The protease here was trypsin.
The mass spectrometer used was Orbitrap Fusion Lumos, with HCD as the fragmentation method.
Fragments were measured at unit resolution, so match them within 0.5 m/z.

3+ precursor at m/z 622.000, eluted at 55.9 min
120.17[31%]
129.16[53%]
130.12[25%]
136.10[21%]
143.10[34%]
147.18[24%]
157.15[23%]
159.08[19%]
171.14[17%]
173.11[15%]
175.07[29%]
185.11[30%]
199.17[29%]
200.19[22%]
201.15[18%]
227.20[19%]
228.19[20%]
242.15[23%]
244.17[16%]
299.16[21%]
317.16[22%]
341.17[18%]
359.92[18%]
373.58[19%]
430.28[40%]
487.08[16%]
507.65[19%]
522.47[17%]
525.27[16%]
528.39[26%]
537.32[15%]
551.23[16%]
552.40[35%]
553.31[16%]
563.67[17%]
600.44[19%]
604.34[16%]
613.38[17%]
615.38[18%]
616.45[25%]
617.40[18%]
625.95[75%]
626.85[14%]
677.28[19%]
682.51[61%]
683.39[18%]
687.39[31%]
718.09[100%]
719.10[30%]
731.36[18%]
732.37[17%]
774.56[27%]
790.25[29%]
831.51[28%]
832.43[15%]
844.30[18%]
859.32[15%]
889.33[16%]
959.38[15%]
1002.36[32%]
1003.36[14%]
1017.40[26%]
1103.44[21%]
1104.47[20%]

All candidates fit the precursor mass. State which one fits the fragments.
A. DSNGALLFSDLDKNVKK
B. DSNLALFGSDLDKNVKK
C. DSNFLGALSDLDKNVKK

B fits best. Matches among the b and y ions: 10 for A, 16 for B and 11 for C.

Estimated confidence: 99%
Peaks accounted for: [(718.09, "y13^2+"), (625.95, "y11^2+"), (682.51, "y12^2+"), (129.16, "y1-H2O"), (430.28, "b4"), (552.40, "y10^2+"), (120.17, "immonium F"), (185.11, "b2-H2O"), (175.07, "a2"), (831.51, "y15^2+"), (774.56, "y14^2+"), (616.45, "y5"), (147.18, "y1"), (317.16, "b3"), (299.16, "b3-H2O"), (731.36, "y6")]